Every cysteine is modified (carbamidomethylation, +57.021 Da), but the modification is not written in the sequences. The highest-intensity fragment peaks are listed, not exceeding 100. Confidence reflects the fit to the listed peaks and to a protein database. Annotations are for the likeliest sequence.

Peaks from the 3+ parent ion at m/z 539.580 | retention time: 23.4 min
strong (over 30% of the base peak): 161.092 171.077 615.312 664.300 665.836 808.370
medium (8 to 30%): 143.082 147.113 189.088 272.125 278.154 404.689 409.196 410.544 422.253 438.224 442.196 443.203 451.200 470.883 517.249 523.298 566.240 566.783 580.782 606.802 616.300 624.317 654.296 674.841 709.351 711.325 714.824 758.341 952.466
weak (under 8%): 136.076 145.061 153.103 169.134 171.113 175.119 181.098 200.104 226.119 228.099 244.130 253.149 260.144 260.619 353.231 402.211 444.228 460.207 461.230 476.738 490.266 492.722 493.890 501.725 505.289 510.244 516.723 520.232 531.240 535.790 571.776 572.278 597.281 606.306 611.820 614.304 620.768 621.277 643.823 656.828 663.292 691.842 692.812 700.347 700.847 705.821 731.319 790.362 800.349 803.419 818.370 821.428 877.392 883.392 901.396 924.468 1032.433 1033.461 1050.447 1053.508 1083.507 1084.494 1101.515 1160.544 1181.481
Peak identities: 145.061 int GS, 147.113 y1, 161.092 a2, 171.077 b2-H2O, 189.088 b2, 260.144 y2-H2O, 272.125 b3-H2O, 278.154 y2, 353.231 int PVR, 404.689 y8^2+, 409.196 y3, 443.203 y12^3+, 501.725 b10-H2O^2+, 510.244 y4, 517.249 y10-H3PO4^2+, 520.232 int PVRS(ph), 566.240 y10^2+, 566.783 y11-H3PO4^2+, 597.281 y5, 615.312 y12-H3PO4^2+, 654.296 y6, 664.300 y12^2+, 665.836 y13-H3PO4^2+, 705.821 y13-H2O^2+, 709.351 y14-H3PO4^2+, 711.325 y7, 714.824 y13^2+, 758.341 y14^2+, 790.362 y8-H2O, 808.370 y8, 877.392 y9-H3PO4
Leading candidate: TSTPVRS(ph)PGGSTMMK [99%]
Modifications: phosphorylation on S7 | Calculated mass: 1615.7099 Da | Backbone bonds with an ion: 12 of 14 | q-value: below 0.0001 | Protein: Paralemmin-1 (Palm, Q9Z0P4) | Location: 151-165 | Species: Mus musculus | Precursor neutral mass: 1615.718 Da | Order not fixed by the main ion series: P4-V5, R6-S7

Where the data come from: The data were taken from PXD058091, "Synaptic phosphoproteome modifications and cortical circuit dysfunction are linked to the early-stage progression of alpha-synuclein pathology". The origin of the sample is Mus musculus. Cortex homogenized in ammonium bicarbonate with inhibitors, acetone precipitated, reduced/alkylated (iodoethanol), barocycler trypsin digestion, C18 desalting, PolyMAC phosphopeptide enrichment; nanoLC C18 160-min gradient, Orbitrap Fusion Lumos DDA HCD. Recorded for this sample: strain: C57; material: sensorimotor cortex homogenate; treatment: monomeric alpha-synuclein (control); time: 3 months post-injection; extract: phosphopeptide enrichment (PolyMAC). Protein cleavage by trypsin. For these measurements the instrument was Orbitrap Fusion Lumos and fragmentation was done by HCD.